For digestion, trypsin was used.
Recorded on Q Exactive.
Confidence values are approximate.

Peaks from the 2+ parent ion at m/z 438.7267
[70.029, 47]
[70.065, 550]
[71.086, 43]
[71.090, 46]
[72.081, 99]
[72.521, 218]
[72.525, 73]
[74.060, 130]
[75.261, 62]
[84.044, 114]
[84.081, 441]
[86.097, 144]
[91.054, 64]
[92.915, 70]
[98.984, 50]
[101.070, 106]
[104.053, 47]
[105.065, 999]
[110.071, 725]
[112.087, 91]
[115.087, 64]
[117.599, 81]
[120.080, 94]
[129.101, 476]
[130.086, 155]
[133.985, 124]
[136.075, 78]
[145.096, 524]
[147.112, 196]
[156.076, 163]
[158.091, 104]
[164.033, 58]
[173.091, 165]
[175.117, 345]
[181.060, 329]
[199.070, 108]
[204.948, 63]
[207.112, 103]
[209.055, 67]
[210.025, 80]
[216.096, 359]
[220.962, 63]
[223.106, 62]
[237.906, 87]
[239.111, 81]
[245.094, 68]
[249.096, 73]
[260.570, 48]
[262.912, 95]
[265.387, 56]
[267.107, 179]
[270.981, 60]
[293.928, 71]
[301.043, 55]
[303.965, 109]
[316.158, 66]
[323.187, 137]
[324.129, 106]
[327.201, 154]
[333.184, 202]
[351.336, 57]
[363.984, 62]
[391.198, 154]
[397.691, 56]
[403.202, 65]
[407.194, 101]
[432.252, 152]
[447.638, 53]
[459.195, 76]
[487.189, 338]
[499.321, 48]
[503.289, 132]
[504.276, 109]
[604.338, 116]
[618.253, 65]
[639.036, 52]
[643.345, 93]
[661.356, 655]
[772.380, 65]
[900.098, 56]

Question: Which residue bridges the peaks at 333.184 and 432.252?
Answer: Observed 99.068, residue mass 99.068, matched to valine (V).

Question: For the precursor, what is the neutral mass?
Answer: Mass (neutral) 875.439 Da, computed as (m/z − 1.00728) × 2.

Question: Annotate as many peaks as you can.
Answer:
175.12	y1 +R
333.18	y3 +SA
432.25	y4 +V
503.29	y5 +A
604.34	y6 +T
661.36	y7 +G
216.10	b2 +SQ
158.09	y1-NH3
316.16	y3-NH3
643.35	y7-H2O
772.38	y8-NH3
199.07	b2-NH3
72.08	imm(V)
74.06	imm(T)
84.04	imm(Q-NH3)
101.07	imm(Q)
112.09	imm(R-NH3)

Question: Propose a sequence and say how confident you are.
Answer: SQGTAVSAR
Estimated confidence: near certain, 99%
Other candidates: none found